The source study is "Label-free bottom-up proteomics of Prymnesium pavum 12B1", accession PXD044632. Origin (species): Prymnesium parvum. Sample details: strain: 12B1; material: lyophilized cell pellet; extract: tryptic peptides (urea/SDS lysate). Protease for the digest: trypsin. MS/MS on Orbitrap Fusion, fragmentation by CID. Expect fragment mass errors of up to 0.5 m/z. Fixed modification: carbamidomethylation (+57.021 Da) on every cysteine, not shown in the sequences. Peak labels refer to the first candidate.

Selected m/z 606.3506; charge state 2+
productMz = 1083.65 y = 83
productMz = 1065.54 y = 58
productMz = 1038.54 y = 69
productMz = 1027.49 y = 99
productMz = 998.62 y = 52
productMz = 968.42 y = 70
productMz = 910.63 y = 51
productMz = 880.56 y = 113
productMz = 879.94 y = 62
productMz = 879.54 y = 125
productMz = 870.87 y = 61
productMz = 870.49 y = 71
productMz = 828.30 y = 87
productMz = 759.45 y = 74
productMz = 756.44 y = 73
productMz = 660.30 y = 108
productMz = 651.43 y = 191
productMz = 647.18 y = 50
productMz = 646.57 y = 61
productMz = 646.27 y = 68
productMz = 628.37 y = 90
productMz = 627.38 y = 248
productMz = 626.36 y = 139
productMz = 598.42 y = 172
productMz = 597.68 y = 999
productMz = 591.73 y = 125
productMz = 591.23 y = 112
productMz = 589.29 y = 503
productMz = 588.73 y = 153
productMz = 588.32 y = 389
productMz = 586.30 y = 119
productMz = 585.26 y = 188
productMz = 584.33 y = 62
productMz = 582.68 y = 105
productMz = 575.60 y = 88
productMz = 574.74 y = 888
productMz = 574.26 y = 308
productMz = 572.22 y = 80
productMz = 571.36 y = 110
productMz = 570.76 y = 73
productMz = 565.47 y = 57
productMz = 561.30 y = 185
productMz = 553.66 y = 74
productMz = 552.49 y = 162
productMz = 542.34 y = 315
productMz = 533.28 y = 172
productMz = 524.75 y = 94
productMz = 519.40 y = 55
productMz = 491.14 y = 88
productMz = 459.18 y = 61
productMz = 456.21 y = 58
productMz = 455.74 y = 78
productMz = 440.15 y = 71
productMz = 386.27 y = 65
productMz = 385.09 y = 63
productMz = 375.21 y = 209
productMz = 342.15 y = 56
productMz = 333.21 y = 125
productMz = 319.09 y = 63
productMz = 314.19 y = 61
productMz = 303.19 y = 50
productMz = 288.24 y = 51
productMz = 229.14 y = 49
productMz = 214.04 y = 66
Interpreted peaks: 214.04 b2, 314.19 a3, 333.21 y2, 342.15 b3, 533.28 b10²⁺, 552.49 b5, 553.66 b5 M+1, 561.30 y5, 597.68 p-H2O²⁺, 651.43 b6, 660.30 y6, 756.44 y7-NH3, 870.49 y8, 879.54 b9, 998.62 y9, 1065.54 b10
Assignment: GRKPIVGGNWK (firm)
Chemical formula: C55H90N18O13
Theoretical neutral mass: 1210.6935 Da
Error: -5.6 ppm
Matched intensity: 29%
From protein: Triosephosphate isomerase (AB1Y20_020169, A0AB34JWJ5)
Residues the ladder does not order: G1-R2, P4-I5, G7-N9